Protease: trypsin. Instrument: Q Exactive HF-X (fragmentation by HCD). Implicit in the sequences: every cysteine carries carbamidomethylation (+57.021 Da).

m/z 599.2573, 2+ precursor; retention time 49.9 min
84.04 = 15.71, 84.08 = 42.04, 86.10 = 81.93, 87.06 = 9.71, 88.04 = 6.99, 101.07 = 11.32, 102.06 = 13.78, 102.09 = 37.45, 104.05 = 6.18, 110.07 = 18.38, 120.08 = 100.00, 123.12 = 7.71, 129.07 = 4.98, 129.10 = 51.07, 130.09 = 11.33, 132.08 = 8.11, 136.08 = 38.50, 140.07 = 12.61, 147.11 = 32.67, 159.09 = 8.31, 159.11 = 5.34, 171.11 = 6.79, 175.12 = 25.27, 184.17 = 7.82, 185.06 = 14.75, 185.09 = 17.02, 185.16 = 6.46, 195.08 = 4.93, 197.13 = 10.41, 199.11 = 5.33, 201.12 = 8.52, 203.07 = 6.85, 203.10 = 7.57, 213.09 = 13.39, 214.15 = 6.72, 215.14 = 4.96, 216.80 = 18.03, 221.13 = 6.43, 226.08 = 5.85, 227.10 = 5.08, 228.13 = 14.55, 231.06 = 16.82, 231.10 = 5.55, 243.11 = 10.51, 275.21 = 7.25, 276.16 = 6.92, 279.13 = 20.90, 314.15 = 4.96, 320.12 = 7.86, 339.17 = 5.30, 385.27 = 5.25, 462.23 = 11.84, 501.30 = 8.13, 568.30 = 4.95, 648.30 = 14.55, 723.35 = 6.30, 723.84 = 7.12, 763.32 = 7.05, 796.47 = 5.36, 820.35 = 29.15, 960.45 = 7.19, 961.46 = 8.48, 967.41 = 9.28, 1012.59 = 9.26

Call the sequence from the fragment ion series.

The precursor at m/z 599.2573, charge 2+, has a neutral mass of 1196.500 Da.

y ladder as read from the C-terminus, with water plus a proton (19.018) as the base:
y1 147.11: +128.09 = K
y2 276.16: +129.05 = E
y3 462.23: +186.07 = W
y? 648.30: +186.07 = possibly W, or A + D, or E + G (order not shown)
y? 763.32: +115.02 = D
y? 820.35: +57.03 = G
y? 967.41: +147.06 = F
Delta mass, final y ion to intact peptide (MH+): 230.10 = possibly E + T, or M + V (order not shown)

Reading, N- to C-terminus: <gap 230.10>FGD<gap 186.07>WEK (unresolved stretches are given as masses).

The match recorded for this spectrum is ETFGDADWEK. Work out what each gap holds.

ET accounts for the 230.10 gap (calc. 230.090).
AD accounts for the 186.07 gap (calc. 186.064).
Whole peptide: calculated 1196.499 Da, measured 1196.500.

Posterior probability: 99%
Marked peaks: y1 at 147.11, y2 at 276.16, y3 at 462.23, y5 at 648.30, y6 at 763.32, y7 at 820.35, y8 at 967.41, b2 at 231.10, y1-H2O at 129.10, y1-NH3 at 130.09, b2-H2O at 213.09, a1 at 102.06, a2 at 203.10, int. FGD at 320.12, Imm-E-H2O at 84.04, Imm-K-NH3 at 84.08, Imm-D at 88.04, Imm-F at 120.08, Imm-W at 159.09